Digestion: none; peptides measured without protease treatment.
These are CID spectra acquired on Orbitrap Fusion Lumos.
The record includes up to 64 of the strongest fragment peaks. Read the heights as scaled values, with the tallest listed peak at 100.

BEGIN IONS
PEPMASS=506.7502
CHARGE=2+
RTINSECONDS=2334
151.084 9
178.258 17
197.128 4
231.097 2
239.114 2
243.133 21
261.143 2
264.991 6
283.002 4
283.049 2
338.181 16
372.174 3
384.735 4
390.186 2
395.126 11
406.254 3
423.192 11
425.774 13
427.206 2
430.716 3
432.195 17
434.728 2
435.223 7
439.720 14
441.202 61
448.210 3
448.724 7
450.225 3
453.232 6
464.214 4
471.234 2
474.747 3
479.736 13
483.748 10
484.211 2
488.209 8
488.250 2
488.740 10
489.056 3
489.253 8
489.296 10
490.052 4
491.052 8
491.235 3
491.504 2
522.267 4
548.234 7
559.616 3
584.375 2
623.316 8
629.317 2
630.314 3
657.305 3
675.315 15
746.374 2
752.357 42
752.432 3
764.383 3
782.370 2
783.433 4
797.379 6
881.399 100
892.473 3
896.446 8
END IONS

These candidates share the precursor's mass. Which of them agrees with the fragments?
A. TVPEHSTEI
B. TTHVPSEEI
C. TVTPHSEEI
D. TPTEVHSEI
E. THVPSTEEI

E, sequence THVPSTEEI.

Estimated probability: 0.99
Labelled peaks: 261.143 is y2 | 390.186 is y3 | 491.235 is y4 | 675.315 is y6 | 239.114 is b2 | 338.181 is b3 | 522.267 is b5 | 623.316 is b6 | 752.357 is b7 | 881.399 is b8 | 441.202 is b8++ | 243.133 is y2-H2O | 372.174 is y3-H2O | 657.305 is y6-H2O | 432.195 is b8-H2O++ | 197.128 is int VP | 231.097 is int TE